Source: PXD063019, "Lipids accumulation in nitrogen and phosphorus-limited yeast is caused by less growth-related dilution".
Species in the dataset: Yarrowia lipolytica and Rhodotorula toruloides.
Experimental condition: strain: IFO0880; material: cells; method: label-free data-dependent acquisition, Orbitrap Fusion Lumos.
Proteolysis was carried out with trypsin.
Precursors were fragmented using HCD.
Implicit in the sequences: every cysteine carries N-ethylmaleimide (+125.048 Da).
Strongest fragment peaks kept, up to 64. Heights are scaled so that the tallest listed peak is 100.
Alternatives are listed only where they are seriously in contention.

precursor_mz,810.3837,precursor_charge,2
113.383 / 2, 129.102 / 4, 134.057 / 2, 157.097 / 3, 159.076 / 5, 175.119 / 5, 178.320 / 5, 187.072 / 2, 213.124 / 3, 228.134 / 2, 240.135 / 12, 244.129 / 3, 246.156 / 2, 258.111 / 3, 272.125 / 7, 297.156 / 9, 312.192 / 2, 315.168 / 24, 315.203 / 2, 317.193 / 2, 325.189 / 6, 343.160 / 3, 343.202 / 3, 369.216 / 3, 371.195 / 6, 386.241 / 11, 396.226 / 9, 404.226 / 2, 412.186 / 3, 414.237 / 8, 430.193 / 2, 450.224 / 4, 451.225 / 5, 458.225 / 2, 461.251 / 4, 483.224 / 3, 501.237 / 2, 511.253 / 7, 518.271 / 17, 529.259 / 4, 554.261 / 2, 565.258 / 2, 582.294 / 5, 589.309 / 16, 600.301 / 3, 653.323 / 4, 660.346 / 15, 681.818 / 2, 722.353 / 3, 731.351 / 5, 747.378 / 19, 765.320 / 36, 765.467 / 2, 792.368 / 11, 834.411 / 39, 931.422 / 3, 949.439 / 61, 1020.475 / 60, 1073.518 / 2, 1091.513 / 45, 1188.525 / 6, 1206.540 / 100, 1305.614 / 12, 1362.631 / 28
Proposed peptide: ASVGVDAADSSAAGGSAAR (confidence 0.99)
Mods: none | Calculated mass: 1618.7547 Da | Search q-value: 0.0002 | Precursor neutral mass: 1618.753 Da | Order taken from the database: A1-S2
Fragment ions: {"1206.540": "y14", "949.439": "y11", "1020.475": "y12", "1091.513": "y13", "834.411": "y10", "1362.631": "y16", "315.168": "b4", "747.378": "y9", "518.271": "y6", "589.309": "y7", "660.346": "y8", "1305.614": "y15", "240.135": "b3-H2O", "386.241": "a5", "297.156": "b4-H2O", "396.226": "b5-H2O", "414.237": "b5", "272.125": "internal-GVD", "511.253": "b6-H2O", "1188.525": "y14-H2O", "371.195": "internal-VGVD", "175.119": "y1", "731.351": "y17++", "582.294": "b7-H2O", "159.076": "b2", "653.323": "b8-H2O", "129.102": "internal-VG-CO", "461.251": "y5", "529.259": "b6", "931.422": "y11-H2O", "600.301": "b7", "343.160": "internal-GVDA", "722.353": "y17-H2O++", "157.097": "internal-VG", "244.129": "internal-SVG", "258.111": "internal-DAA", "246.156": "y2", "404.226": "y4", "317.193": "y3", "681.818": "y16++", "187.072": "internal-DA"}